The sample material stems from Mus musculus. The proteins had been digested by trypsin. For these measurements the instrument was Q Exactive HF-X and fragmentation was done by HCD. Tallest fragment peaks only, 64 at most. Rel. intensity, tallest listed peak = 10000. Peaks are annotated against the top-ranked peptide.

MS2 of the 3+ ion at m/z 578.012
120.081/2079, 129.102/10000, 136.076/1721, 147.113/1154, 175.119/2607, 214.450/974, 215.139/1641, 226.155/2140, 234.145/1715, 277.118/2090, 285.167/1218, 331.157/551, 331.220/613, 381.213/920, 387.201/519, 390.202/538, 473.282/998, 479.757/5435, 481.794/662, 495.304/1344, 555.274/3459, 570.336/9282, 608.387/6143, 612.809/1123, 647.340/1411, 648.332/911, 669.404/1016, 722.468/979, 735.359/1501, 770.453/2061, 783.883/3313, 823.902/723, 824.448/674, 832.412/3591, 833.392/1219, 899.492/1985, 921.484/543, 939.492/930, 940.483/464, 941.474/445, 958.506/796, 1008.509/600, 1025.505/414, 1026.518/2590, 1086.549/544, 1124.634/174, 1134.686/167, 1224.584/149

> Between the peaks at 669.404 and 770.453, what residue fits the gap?
The gap is 101.049, which matches threonine (T), residue mass 101.048.

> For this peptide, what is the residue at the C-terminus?
That is arginine (R).

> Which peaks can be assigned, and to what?
y1 +R 175.119, y4 +AVQ 473.282, y5 +P 570.336, y6 +V 669.404, y7 +T 770.453, y8 +E 899.492, y10 +PK 1124.634, b2 +QR 285.167, b4 +PL 495.304, b5 +L 608.387, b8^2+ +PKE 481.794

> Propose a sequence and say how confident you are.
QRPLLPKETVPAVQR
Confidence: 99%
Other candidates: none

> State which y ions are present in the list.
y1, y4, y5, y6, y7, y8 and y10.

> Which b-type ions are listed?
b2, b4, b5 and b8.

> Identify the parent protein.
Protein kinase C binding protein 1 (Zmynd8, Q80Y82), residues 832 to 846.

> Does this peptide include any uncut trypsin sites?
Missed after K7; count 1.